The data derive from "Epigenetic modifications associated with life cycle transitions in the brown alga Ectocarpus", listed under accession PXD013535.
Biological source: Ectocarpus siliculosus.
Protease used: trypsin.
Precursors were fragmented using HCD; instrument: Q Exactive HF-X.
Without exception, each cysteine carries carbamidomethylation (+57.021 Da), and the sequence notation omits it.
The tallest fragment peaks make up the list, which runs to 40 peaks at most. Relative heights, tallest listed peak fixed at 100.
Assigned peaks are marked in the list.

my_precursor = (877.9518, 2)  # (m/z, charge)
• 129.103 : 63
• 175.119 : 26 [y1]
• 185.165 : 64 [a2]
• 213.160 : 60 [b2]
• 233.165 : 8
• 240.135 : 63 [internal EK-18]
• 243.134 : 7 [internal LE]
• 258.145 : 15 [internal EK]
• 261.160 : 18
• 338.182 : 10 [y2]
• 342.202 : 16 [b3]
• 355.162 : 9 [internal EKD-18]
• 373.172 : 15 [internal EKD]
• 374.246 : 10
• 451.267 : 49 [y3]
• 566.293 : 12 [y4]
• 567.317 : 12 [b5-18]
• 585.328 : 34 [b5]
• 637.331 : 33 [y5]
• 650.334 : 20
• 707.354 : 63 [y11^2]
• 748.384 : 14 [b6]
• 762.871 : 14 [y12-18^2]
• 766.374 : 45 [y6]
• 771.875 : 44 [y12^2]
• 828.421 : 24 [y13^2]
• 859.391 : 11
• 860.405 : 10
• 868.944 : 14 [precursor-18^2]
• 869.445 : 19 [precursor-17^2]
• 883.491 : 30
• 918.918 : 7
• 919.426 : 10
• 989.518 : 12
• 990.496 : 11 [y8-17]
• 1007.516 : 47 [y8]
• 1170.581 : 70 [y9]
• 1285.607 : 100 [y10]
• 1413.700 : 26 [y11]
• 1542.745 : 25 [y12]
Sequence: VLEKDYQLEADLYR 99%
Chemical formula: C79H123N19O26 | Bond coverage: 12 of 13 | Species: Ectocarpus siliculosus